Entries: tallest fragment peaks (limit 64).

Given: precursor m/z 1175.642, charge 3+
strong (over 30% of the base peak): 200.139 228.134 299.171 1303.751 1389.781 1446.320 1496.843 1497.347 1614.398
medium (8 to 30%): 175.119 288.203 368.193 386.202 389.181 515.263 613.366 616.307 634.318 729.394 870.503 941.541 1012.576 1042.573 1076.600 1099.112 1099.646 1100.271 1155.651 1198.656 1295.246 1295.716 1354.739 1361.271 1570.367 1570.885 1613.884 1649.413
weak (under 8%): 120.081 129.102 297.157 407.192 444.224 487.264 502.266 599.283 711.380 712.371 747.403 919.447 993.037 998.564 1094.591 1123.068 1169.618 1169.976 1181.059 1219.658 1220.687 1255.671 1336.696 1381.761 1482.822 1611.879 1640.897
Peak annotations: [(120.081, "imm. F"), (175.119, "y1"), (200.139, "a2"), (228.134, "b2"), (288.203, "y2"), (297.157, "internal PAQ"), (299.171, "b3"), (368.193, "b4-H2O"), (386.202, "b4"), (407.192, "internal ASFT"), (515.263, "b5-H2O"), (613.366, "y5"), (616.307, "b6-H2O"), (634.318, "b6"), (729.394, "b7-H2O"), (747.403, "b7"), (870.503, "y8"), (919.447, "b9"), (941.541, "y9"), (993.037, "y18^2+"), (1012.576, "y10"), (1042.573, "y19^2+"), (1099.112, "y20^2+"), (1155.651, "y21^2+"), (1169.618, "prec-H2O^3+"), (1169.976, "prec-NH3^3+"), (1198.656, "y11"), (1354.739, "y13"), (1482.822, "y14"), (1570.367, "y29^2+"), (1611.879, "y15"), (1613.884, "y30^2+"), (1614.398, "y30^2+ iso1"), (1640.897, "y31-NH3^2+")]
Suggested sequence: NIASFTIGDPAQLLVNMKEKGVWAAGTVPVEIR
Conf.: firm
Other candidates: -
Modifications: none
Formula: C159H258N42O46S
Monoisotopic mass: 3523.8861 Da
Intensity explained: 52%
Cleavages seen: 20 of 32
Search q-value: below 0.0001
Neutral mass: 3523.904 Da
Order not shown by the fragments: N1-I2, F5-T6, G8-D9, P10-Q12, N16-K18, G21-V22, G26-V28, P29-E31

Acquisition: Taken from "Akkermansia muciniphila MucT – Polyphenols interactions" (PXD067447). Material from Akkermansia muciniphila ATCC BAA-835 was analysed. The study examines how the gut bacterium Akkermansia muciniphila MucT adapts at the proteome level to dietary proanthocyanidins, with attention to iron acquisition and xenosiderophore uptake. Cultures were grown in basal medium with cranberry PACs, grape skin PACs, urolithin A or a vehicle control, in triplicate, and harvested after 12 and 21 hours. Sample conditions: strain: MucT (ATCC BAA-835); material: cells; medium: basal medium; treatment: vehicle control; time: 21 h. The peptides result from digestion with trypsin. Instrument = Orbitrap Exploris 480; fragmentation = HCD.